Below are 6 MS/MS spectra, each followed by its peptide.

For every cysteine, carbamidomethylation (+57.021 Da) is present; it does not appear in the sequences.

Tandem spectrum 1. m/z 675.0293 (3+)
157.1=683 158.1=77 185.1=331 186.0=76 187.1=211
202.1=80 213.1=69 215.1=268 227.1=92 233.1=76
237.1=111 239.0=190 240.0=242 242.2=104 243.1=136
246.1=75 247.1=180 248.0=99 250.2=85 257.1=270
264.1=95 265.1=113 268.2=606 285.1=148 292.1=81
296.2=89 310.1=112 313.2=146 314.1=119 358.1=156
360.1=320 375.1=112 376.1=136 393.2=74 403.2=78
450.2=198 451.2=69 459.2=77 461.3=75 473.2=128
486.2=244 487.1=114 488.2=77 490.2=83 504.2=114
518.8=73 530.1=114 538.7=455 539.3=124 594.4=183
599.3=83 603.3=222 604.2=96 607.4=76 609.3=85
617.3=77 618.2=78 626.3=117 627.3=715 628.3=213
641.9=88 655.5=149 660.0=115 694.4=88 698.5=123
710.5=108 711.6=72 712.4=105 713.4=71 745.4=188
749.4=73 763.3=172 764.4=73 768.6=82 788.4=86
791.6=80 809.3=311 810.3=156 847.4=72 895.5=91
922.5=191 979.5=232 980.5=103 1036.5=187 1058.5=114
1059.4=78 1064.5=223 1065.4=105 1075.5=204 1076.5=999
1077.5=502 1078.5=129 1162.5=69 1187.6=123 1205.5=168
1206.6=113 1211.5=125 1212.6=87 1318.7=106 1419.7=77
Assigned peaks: a(2) = 157.1, b(2) = 185.1, y(2)-H2O = 250.2, y(2) = 268.2, a(3) = 285.1, b(3) = 313.2, y(8)++ = 490.2, y(9)++ = 538.7, y(10)++ = 603.3, y(5)-H2O = 609.3, y(5) = 627.3, y(5) isotope = 628.3, y(11)++ = 660.0, y(12)++ = 710.5, y(6) = 763.3, y(6) isotope = 764.4, y(8) = 979.5, y(8) isotope = 980.5, y(9) = 1076.5, y(9) isotope = 1077.5, y(10)-H2O = 1187.6, y(10) = 1205.5, y(10) isotope = 1206.6, y(11) = 1318.7, y(12) = 1419.7
Best candidate: ALQQYTLEPSEK[+8.0142]PFDLK[+8.0142] (99%)

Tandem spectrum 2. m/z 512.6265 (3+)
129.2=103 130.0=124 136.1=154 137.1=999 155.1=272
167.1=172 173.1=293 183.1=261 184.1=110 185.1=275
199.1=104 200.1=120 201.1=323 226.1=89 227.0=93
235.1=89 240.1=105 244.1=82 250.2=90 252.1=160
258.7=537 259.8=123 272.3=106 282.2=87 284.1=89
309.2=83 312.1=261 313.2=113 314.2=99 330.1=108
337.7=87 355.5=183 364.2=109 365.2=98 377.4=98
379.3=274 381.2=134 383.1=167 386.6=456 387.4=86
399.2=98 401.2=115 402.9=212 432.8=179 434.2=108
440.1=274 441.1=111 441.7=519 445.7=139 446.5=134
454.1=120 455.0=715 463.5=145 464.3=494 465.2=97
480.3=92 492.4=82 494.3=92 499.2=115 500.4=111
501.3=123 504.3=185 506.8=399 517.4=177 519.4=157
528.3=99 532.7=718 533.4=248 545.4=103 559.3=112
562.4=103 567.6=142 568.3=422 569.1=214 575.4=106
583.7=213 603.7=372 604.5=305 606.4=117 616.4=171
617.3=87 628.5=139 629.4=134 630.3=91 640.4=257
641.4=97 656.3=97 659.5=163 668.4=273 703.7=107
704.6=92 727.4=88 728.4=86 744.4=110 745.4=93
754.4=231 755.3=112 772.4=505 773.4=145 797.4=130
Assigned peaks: a(2) = 173.1, y(1) = 185.1, b(2) = 201.1, y(2) = 282.2, b(3) = 330.1, y(7)++ = 386.6, b(4) = 401.2, y(8)++ = 455.0, y(9)++ = 504.3, parent-H2O+++ = 506.8, y(10)++ = 532.7, y(11)++ = 568.3, y(12)++ = 603.7, y(13)++ = 668.4, y(7) = 772.4, y(7) isotope = 773.4
Best candidate: EAEAAGVK[+8.0142]PAGVR[+10.0083]PR[+10.0083] (99%)

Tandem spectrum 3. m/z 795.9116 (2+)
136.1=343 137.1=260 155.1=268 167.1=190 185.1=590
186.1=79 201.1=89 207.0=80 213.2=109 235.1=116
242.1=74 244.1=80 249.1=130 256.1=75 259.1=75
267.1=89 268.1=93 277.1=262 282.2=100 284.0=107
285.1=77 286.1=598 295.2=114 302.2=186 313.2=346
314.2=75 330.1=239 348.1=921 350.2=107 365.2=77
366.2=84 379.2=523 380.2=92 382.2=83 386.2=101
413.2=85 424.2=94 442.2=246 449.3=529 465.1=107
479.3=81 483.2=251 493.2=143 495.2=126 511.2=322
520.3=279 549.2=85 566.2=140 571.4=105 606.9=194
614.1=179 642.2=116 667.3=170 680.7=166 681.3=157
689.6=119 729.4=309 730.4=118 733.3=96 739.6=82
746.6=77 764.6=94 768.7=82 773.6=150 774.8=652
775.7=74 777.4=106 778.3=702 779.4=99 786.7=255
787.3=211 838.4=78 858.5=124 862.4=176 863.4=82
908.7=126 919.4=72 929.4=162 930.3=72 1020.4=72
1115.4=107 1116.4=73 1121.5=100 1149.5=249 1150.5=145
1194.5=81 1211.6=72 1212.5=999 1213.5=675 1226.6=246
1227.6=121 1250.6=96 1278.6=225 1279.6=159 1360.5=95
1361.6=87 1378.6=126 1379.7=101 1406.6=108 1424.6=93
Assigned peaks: y(1)-H2O = 167.1, y(1) or a(2) = 185.1, b(2) = 213.2, y(2) = 256.1, y(3)-H2O = 295.2, y(3) = 313.2, y(7)++ = 365.2, b(3) = 379.2, b(3) isotope = 380.2, y(4) = 442.2, y(9)++ = 465.1, y(5) = 571.4, y(11)++ = 606.9, y(7) = 729.4, y(7) isotope = 730.4, b(6) = 733.3, y(13)++ = 739.6, y(8) = 858.5, b(7) = 862.4, b(7) isotope = 863.4, b(8) = 919.4, y(9) = 929.4, y(9) isotope = 930.3, b(9) = 1020.4, y(10) = 1115.4, y(10) isotope = 1116.4, a(10) = 1121.5, b(10) = 1149.5, b(10) isotope = 1150.5, y(11)-H2O = 1194.5, y(11) = 1212.5, y(11) isotope = 1213.5, a(11) = 1250.6, b(11) = 1278.6, b(11) isotope = 1279.6, y(12) = 1378.6, y(12) isotope = 1379.7, b(13) = 1406.6
Best candidate: IVR[+10.0083]PWAEGTEEGAR[+10.0083] (99%)

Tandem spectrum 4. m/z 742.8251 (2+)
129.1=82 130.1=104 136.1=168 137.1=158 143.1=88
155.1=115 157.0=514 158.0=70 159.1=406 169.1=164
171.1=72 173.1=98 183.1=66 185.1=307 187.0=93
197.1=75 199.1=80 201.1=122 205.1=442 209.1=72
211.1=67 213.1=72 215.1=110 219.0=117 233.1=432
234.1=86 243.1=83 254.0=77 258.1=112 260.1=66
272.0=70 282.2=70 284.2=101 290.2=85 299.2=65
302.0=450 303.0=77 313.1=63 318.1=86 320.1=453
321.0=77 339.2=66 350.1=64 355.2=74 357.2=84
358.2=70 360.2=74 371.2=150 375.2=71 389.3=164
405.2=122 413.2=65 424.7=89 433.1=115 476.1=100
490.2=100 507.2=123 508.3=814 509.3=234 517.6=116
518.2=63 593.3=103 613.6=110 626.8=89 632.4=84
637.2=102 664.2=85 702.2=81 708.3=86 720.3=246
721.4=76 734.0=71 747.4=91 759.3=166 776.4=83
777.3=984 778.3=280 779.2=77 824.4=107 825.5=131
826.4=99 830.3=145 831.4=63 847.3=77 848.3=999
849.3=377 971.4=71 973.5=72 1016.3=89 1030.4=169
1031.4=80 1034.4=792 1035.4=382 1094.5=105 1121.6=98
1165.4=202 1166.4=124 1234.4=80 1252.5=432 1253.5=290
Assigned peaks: W immonium = 159.1, y(1) = 185.1, a(2) = 205.1, b(2)-H2O = 215.1, b(2) = 233.1, b(3)-H2O = 302.0, b(3) = 320.1, y(2) = 371.2, y(6)++ = 389.3, y(7)++ = 424.7, b(4)-H2O = 433.1, y(3)-H2O = 490.2, y(3) = 508.3, y(3) isotope = 509.3, y(10)++ = 626.8, b(5) = 637.2, b(6) = 708.3, y(5) = 720.3, y(5) isotope = 721.4, parent-H2O++ = 734.0, y(6) = 777.3, y(6) isotope = 778.3, y(7)-H2O = 830.3, y(7) = 848.3, y(7) isotope = 849.3, y(8) = 1034.4, y(8) isotope = 1035.4, y(9) = 1165.4, y(9) isotope = 1166.4, y(10) = 1252.5, y(10) isotope = 1253.5
Best candidate: TMSMWAGPDHWR[+10.0083] (99%)

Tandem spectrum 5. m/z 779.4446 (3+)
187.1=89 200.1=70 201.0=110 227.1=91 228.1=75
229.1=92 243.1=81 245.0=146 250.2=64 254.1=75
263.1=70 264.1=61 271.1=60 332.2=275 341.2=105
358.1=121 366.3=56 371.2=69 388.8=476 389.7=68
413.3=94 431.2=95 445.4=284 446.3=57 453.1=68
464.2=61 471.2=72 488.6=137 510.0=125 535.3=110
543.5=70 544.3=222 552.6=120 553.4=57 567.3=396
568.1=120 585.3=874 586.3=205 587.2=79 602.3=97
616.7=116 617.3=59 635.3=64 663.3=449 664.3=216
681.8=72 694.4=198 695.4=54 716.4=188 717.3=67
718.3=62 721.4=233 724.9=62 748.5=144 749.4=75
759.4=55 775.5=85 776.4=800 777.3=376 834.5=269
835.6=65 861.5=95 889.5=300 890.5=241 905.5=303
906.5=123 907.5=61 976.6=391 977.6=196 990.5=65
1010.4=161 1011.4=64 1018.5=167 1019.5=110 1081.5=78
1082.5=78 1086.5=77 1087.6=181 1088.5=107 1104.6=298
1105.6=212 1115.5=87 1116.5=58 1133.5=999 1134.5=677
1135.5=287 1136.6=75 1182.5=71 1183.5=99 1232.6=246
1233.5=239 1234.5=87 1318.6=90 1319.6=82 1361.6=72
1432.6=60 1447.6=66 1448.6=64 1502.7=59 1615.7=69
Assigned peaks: y(2) = 254.1, b(2) = 264.1, b(6)++ = 332.2, y(3) = 341.2, b(7)++ = 388.8, b(8)++ = 445.4, b(4) = 464.2, y(4)-NH3 = 471.2, b(9)++ = 510.0, b(5) = 535.3, b(10)++ = 567.3, y(5) = 585.3, y(5) isotope = 586.3, y(11)++ = 602.3, a(6) = 635.3, b(6) = 663.3, b(6) isotope = 664.3, b(13)++ = 716.4, y(6) = 721.4, y(13)++ = 724.9, b(7)-NH3 = 759.4, b(7) = 776.4, b(7) isotope = 777.3, y(7) = 834.5, y(7) isotope = 835.6, a(8) = 861.5, b(8) = 889.5, y(8) = 905.5, y(8) isotope = 906.5, y(9) = 976.6, y(9) isotope = 977.6, b(9) = 1018.5, b(9) isotope = 1019.5, y(10)-NH3 = 1087.6, y(10)-NH3 isotope = 1088.5, y(10) = 1104.6, y(10) isotope = 1105.6, b(10)-H2O = 1115.5, b(10) = 1133.5, b(10) isotope = 1134.5, b(11) = 1232.6, b(11) isotope = 1233.5, y(12) = 1318.6, y(12) isotope = 1319.6, y(13) = 1447.6, y(13) isotope = 1448.6, b(14) = 1502.7
Best candidate: R[+10.0083]PEAAQLLEDVQAALK[+8.0142]PFSVK[+8.0142] (99%)

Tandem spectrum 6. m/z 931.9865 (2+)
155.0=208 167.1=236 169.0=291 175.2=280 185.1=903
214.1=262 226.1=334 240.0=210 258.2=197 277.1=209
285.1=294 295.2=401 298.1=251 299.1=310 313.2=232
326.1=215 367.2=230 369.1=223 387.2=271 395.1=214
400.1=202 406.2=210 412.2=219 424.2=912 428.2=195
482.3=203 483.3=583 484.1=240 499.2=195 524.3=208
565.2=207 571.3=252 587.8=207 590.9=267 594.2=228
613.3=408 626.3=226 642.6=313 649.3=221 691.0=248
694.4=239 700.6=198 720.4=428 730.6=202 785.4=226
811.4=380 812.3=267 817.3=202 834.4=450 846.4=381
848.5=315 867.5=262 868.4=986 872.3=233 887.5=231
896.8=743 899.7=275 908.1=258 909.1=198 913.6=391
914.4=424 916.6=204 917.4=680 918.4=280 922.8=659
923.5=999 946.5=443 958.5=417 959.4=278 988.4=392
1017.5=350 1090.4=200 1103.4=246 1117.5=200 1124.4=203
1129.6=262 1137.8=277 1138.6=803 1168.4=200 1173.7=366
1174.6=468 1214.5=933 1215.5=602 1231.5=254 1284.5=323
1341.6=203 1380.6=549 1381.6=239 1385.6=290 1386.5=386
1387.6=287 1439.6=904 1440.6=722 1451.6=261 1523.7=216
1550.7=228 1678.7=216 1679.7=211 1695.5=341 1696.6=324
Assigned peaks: y(1)-H2O = 167.1, y(1) = 185.1, b(3)-H2O = 240.0, b(3) = 258.2, y(2)-H2O = 295.2, y(2) = 313.2, y(3)-NH3 = 395.1, b(4)-H2O = 406.2, y(3) = 412.2, b(4) = 424.2, y(4) = 483.3, b(11)++ = 590.9, b(12)++ = 626.3, b(6) = 649.3, b(13)++ = 691.0, y(13)++ = 720.4, b(8) = 817.3, y(7) = 846.4, y(8) = 917.4, y(8) isotope = 918.4, parent-H2O++ = 922.8, b(9) = 946.5, b(10) = 1017.5, y(10) = 1117.5, y(11) = 1214.5, y(11) isotope = 1215.5, b(13) = 1380.6, b(13) isotope = 1381.6, y(13) = 1439.6, y(13) isotope = 1440.6, b(14) = 1451.6, b(15) = 1550.7, b(16) = 1678.7, b(16) isotope = 1679.7
Best candidate: LGSR[+10.0083]PQPAEAYAEAVQR[+10.0083] (99%)

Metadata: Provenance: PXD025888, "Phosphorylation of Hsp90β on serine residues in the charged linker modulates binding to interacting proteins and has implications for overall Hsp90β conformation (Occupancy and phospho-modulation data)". Biological source: Homo sapiens. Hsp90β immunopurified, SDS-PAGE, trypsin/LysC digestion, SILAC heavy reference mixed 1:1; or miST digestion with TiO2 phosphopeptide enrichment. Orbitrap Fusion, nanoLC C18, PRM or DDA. MS instrument: Orbitrap Fusion. Low-resolution MS/MS; allow 0.5 m/z on fragment masses.